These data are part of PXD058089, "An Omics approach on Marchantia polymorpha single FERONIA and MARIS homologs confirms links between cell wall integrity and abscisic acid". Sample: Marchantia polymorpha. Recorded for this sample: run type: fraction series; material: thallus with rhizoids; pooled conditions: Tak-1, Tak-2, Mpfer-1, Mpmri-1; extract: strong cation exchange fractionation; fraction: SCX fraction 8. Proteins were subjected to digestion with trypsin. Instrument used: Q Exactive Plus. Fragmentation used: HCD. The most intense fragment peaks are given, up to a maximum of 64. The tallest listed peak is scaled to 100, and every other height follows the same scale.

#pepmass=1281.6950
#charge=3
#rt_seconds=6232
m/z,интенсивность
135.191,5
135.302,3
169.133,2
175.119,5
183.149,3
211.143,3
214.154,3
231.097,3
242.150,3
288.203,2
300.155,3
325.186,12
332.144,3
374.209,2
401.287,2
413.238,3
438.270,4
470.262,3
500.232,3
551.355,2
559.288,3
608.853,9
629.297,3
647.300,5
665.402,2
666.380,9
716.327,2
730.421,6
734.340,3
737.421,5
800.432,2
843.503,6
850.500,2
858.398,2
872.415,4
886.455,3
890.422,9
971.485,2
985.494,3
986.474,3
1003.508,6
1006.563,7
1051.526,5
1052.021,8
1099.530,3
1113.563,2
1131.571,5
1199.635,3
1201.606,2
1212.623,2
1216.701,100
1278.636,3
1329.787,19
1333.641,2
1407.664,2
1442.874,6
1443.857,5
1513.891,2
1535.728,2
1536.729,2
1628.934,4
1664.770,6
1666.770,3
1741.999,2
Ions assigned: y1 +R (175.119); y2 +L (288.203); y3 +L (401.287); y6 +NSQ (730.421); y7 +L (843.503); y8 +Y (1006.563); y10 +PL (1216.701); y10(2+) (608.853); y11 +L (1329.787); y11(2+) (665.402); y12 +L (1442.874); y13 +A (1513.891); y14 +D (1628.934); y15 +L (1741.999); b2 +TE (231.097); b3 +T (332.144); b5 +PA (500.232); b6 +F (647.300); b7 +S (734.340); b9 +GV (890.422); b10 +L (1003.508); b11 +Q (1131.571); b12 +F (1278.636); b13 +E (1407.664); b14 +Q (1535.728); b15 +E (1664.770); b6-18 (629.297); b7-18 (716.327); b9-18 (872.415); b10-18 (985.494); b11-18 (1113.563); internal LP-28 (183.149); internal LP (211.143); internal LQ-28 (214.154); internal LQ (242.150); internal LDA (300.155); internal PVQ (325.186); internal PLY (374.209); internal ILDA (413.238); internal PVQI (438.270); internal QILD (470.262); internal PVQIL (551.355); internal PAFSGV (559.288); internal PVQILD (666.380); b14 isotope (1536.729)
Peptide call: TETPAFSGVLQFEQEPVQILDALLPLYLNSQLLR
Match confidence: 99%
Modifications: none
Error: +3.3 ppm
Intensity explained: 82%
Backbone bonds with an ion: 24 of 33
Measured neutral mass: 3842.063 Da
Stretches of unproven order: T1-E2, P4-A5, G8-V9, P16-I19, P25-L26, N29-Q31